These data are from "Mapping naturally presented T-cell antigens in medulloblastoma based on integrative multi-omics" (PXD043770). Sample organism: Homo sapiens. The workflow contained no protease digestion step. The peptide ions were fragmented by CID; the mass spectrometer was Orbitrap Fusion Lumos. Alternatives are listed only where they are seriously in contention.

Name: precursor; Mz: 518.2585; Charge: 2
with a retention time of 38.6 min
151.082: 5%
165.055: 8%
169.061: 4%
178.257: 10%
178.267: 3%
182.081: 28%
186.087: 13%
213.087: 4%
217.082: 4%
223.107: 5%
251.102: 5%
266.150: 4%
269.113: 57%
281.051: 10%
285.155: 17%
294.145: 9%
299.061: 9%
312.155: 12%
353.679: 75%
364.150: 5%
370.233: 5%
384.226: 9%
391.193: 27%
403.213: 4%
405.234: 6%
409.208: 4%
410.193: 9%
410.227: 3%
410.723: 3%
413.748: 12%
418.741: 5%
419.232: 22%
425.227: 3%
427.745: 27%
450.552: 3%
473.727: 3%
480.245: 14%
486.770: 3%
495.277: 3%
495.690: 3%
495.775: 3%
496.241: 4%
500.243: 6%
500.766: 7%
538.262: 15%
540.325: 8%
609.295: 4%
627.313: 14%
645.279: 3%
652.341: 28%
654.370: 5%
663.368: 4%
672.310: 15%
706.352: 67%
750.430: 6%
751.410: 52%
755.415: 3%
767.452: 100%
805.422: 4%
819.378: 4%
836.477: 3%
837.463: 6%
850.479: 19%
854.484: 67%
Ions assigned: 391.193 [y3 +SER] | 538.262 [y4 +F] | 609.295 [y5 +A] | 706.352 [y6 +P] | 353.679 [y6^2] | 805.422 [y7 +V] | 403.213 [y7^2] | 213.087 [b2-H2O] | 312.155 [b3-H2O] | 409.208 [b4-H2O] | 480.245 [b5-H2O] | 627.313 [b6-H2O] | 364.150 [internal-FSE]
ID: ETVPAFSER (confidence 99%)
Mods: none; Formula: C45H70N12O16; Calculated mass: 1034.5033 Da; Precursor error: -0.8 ppm; Share of listed intensity explained: 27%; Backbone bonds with an ion: 5 of 8; From protein: Staphylococcal nuclease domain-containing protein 1 (SND1, Q7KZF4); Location: 430-438; Species: Homo sapiens; Residues whose order the peaks leave open: E1-T2, S7-R9
Further peaks fit a co-eluting peptide: ANVVRNISY/2 at m/z 518.28, with 182.081 [y1] | 186.087 [b2] | 269.113 [y2] | 285.155 [b3] | 384.226 [b4] | 496.241 [y4] | 540.325 [b5] | 652.341 [y5] | 654.370 [b6] | 751.410 [y6] | 767.452 [b7] | 850.479 [y7] | 854.484 [b8]